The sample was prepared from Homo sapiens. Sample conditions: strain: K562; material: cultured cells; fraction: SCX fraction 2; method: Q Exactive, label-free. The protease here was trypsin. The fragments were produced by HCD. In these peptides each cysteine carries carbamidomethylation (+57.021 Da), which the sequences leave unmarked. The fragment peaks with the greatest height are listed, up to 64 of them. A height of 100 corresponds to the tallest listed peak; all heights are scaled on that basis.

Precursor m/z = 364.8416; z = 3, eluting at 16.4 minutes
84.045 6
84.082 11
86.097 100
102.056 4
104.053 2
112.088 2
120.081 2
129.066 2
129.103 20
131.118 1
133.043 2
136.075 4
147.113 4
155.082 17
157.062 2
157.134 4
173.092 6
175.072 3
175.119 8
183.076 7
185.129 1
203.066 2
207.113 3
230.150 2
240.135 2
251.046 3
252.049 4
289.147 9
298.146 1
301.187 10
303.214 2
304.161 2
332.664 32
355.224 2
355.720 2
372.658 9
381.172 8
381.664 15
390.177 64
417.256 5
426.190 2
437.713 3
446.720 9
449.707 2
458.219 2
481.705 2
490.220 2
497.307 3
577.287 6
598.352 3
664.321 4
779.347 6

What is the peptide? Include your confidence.
EALN[+0.9840]SCNKR
P(correct): 0.99

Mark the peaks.
| m/z | ion |
|---|---|
| 175.119 | y1 +R |
| 303.214 | y2 +K |
| 417.256 | y3 +N |
| 577.287 | y4 +C |
| 289.147 | y4^2 |
| 664.321 | y5 +S |
| 332.664 | y5^2 |
| 779.347 | y6 +N[+0.9840] |
| 390.177 | y6^2 |
| 446.720 | y7^2 +L |
| 298.146 | y7^3 |
| 381.172 | y6-18^2 |
| 381.664 | y6-17^2 |
| 437.713 | y7-18^2 |
| 183.076 | b2-18 |
| 102.056 | a1 |
| 173.092 | a2 |
| 157.134 | int AL-28 |
| 175.072 | int N[+0.9840]S-28 |
| 185.129 | int AL |
| 203.066 | int N[+0.9840]S |
| 84.045 | immonium E-18 |
| 84.082 | immonium K-17 |
| 86.097 | immonium L/I |
| 112.088 | immonium R-17 |
| 133.043 | immonium C(cam) |